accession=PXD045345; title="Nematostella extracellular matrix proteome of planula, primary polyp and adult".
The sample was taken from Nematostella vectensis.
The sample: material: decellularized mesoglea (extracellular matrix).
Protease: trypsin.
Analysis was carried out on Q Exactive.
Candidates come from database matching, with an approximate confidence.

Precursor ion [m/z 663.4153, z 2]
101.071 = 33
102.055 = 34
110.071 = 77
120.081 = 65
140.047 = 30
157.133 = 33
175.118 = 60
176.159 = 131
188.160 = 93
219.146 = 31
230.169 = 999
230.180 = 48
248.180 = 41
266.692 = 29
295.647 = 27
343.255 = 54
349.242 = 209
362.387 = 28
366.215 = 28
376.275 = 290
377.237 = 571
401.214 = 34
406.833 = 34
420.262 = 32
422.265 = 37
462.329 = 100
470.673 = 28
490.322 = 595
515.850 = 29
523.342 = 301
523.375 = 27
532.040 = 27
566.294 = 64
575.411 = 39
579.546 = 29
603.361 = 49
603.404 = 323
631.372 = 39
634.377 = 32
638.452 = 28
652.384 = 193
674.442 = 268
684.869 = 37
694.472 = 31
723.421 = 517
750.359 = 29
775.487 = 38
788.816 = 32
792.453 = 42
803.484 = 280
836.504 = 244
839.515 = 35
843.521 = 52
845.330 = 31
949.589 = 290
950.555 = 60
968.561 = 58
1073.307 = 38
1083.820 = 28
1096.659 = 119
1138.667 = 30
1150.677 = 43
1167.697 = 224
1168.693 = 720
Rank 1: [+229.1629]-FLIAEFK[+229.1629] (99%)
PTMs: a TMT 6/10/11-plex tag on the N-terminus and a TMT 6/10/11-plex tag on K7 | Theoretical neutral mass: 1324.8161 Da | Precursor mass error: -0.0 ppm | Intensity explained: 66% | Backbone bonds with an ion: 6 of 6 | From protein: Stress-70 protein, mitochondrial (NEMVEDRAFT_v1g86017, A7RLN7) | Position in protein: 244-250 | Organism: Nematostella vectensis | Neutral mass: 1324.816 Da | Order not fixed by the main ion series: none
Fragment assignments:
* 102.055 = E immonium
* 120.081 = F immonium
* 230.169 = whole tag
* 349.242 = a1
* 376.275 = y1
* 377.237 = b1
* 462.329 = a2
* 490.322 = b2
* 523.342 = y2
* 575.411 = a3
* 603.404 = b3
* 634.377 = y3-H2O
* 652.384 = y3
* 674.442 = b4
* 723.421 = y4
* 775.487 = a5
* 803.484 = b5
* 836.504 = y5
* 949.589 = y6
* 950.555 = b6